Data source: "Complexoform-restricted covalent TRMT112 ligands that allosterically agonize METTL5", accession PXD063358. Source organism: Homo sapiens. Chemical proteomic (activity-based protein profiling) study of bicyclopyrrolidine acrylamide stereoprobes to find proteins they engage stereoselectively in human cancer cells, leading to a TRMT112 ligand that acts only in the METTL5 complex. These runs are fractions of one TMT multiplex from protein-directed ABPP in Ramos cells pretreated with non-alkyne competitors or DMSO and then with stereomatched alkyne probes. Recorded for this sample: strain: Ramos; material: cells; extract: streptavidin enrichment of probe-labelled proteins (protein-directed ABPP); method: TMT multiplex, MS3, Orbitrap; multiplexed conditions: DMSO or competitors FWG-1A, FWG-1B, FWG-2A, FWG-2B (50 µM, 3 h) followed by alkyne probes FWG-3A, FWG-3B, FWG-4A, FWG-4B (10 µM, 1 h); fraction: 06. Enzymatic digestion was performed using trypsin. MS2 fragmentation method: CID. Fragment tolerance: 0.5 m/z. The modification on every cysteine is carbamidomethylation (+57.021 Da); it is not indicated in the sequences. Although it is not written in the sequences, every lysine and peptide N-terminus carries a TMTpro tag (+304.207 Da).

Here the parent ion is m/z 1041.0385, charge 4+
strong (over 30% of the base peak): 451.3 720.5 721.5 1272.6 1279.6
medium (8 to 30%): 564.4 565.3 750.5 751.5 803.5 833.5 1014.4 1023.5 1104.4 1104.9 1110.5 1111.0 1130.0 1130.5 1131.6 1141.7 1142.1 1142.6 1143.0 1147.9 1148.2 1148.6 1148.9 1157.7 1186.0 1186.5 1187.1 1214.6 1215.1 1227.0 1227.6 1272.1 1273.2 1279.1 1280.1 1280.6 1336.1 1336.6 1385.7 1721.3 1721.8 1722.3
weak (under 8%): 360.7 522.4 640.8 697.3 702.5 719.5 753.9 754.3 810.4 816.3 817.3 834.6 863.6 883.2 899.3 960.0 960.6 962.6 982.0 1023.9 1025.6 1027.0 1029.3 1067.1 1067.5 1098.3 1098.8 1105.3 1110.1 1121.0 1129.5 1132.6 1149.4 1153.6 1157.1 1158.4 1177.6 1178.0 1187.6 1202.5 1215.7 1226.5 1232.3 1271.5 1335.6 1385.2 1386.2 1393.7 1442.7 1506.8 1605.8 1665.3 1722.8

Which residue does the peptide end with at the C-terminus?
Lysine, i.e. K.

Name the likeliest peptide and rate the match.
ALDELM[+15.9949]DGDIIVFQKDDPENDNSELPTAK
Match confidence: very strong, 99%

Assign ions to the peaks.
720.5 -> y4, 1272.6 -> b17++, 451.3 -> y1, 721.5 -> y4 M+1, 1148.2 -> b15-H2O++, 1721.8 -> b25++, 1215.1 -> b16++, 833.5 -> y5, 1279.1 -> y17++, 1385.7 -> b19++, 1157.1 -> b15++, 522.4 -> y2, 702.5 -> y4-H2O, 360.7 -> y4++, 1393.7 -> b10, 962.6 -> y6, 834.6 -> y5 M+1, 1605.8 -> b12, 1506.8 -> b11

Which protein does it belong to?
Ubiquitin carboxyl-terminal hydrolase 7 (USP7, Q93009), residues 756 to 784.

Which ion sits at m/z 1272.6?
It is b17++ at m/z 1272.6: the first 17 residues (ALDELMDGDIIVFQKDD), charge 2+.